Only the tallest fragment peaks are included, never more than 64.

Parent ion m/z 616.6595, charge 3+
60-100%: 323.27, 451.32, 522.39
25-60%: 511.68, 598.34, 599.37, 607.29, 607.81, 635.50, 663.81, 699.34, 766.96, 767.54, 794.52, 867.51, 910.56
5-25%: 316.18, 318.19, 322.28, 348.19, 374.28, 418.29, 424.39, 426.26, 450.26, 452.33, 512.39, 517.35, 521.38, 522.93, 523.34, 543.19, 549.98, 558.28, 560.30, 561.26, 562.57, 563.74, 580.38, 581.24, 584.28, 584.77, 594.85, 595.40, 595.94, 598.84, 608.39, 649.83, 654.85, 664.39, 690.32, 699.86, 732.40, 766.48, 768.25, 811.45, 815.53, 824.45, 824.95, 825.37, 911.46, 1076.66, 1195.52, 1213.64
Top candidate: SLDPADERDDVLAK(tmtpro) (confidence 99%)
Formula: C72[13C]7H131N19[15N]2O29
Theoretical neutral mass: 1846.9597 Da
Intensity explained: 45%
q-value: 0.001
Taxon: Homo sapiens
Measured neutral mass: 1846.957 Da
Peak assignments:
- y1, 451.32
- y2, 522.39
- y3, 635.50
- y3(2+), 318.19
- y7(3+), 374.28
- y11(2+), 766.96
- y11(3+), 511.68
- y12(2+), 824.45
- y12(3+), 549.98
- b3, 316.18
- b11, 1213.64
- b11(2+), 607.29
- b12(2+), 663.81
- b13(2+), 699.34
- y12-H2O(2+), 815.53
- b6-H2O, 581.24
- b11-H2O, 1195.52
- b11-H2O(2+), 598.34
- b12-H2O(2+), 654.85
- b13-H2O(2+), 690.32
- y1+i, 452.33

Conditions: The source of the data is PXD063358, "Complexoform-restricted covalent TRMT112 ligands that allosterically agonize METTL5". Source species: Homo sapiens. Proteins were digested with trypsin. Note that fragmentation was by CID. Fragment m/z values are accurate only to about 0.5.